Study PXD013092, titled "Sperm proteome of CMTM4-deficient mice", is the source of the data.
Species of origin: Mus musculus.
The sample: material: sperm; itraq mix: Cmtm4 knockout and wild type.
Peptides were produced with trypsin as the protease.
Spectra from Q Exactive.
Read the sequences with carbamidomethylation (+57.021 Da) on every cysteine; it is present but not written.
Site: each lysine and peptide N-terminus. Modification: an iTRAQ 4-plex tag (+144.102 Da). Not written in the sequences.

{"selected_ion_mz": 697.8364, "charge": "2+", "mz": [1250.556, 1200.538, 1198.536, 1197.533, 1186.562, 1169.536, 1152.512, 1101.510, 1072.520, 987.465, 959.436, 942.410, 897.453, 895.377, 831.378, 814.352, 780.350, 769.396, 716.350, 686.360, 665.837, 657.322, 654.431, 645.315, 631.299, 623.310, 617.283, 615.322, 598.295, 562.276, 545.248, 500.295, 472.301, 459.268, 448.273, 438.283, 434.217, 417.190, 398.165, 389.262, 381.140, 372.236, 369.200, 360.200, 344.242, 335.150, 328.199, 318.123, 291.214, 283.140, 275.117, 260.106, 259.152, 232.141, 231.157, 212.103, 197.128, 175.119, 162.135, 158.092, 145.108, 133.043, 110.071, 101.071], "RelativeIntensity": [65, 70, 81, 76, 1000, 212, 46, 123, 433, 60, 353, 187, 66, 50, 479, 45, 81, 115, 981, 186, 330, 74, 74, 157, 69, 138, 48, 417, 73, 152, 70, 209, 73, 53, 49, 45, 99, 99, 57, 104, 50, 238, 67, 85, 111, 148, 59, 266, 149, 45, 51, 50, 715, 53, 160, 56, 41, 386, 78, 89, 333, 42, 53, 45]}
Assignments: y1 at 175.119, y2 at 335.150, y3 at 434.217, y4 at 562.276, y6 at 780.350, y7 at 895.377, b1 at 259.152, b2 at 372.236, b3 at 500.295, b4 at 615.322, b5 at 686.360, y1-NH3 at 158.092, y2-NH3 at 318.123, y3-NH3 at 417.190, y4-NH3 at 545.248, y5-CH4SO at 645.315, y6-CH4SO at 716.350, y7-CH4SO at 831.378, y8-CH4SO at 959.436, y9-CH4SO at 1072.520, b4-NH3 at 598.295, b6-CH4SO at 769.396, b7-CH4SO at 897.453, a1 at 231.157, a2 at 344.242, a3 at 472.301, prec-CH4SO^2 at 665.837, imm(Q) at 101.071, imm(C(cam)) at 133.043, intact tag at 145.108
Suggested sequence: NLQDAM(ox)QVCR [very strong]
Formula: C52[13C]3H95N18[15N]O19S2 | Theoretical neutral mass: 1393.6564 Da | Bonds covered: 9 of 9 | Source protein: T-complex protein 1 subunit gamma (Cct3, P80318) | Location: 390-399 | Organism: Mus musculus | Neutral mass: 1393.658 Da